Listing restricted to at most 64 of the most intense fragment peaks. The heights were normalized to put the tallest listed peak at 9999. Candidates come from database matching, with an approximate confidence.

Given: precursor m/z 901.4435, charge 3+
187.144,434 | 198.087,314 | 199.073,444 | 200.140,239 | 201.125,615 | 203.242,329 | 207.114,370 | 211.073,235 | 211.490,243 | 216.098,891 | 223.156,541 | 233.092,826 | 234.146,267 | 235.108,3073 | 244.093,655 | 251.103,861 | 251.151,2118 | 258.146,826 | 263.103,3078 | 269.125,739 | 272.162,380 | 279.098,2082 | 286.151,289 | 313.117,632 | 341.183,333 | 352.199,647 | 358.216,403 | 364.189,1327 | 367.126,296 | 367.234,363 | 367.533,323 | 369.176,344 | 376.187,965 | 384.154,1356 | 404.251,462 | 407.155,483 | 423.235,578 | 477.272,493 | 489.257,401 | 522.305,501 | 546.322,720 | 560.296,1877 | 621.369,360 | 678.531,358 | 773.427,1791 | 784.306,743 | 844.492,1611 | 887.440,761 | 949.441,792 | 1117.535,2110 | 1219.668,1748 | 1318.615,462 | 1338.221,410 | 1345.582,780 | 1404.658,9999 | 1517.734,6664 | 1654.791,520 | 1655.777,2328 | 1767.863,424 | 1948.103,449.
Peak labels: y3 +WQR 489.257; y4 +A 560.296; y7 +NNV 887.440; y9 +TE 1117.535; y12 +SEA 1404.658; y13 +L 1517.734; y14 +H 1654.791; y15 +L 1767.863; b2 +YD 279.098; b3 +Q 407.155; y2-NH3 286.151; a2 251.103; int. QS-H2O 198.087; int. LS 201.125; int. QS 216.098; int. LH-CO 223.156; int. DQ 244.093; int. LH 251.151; int. SAV 258.146; int. VAT 272.162; int. TLH 352.199; int. ATLH 423.235
Match: YDQSAVVATLHLSEATENNVAWQR
Probability correct: 90%
Precursor mass error: -0.3 ppm
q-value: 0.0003
Protein's organism: Mus musculus
Precursor neutral mass: 2701.309 Da
Residues whose order the peaks leave open: Y1-D2, S4-T9, S13-A15, T16-E17, N18-V20, W22-R24

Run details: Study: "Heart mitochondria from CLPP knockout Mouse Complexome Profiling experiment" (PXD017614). The sample is from Mus musculus. Conditions of this sample: material: heart mitochondria; extract: digitonin, BN-PAGE gel slices. The sample was digested using trypsin. MS used: Q Exactive. The software merged each recognised isotope cluster into one peak at charge 1.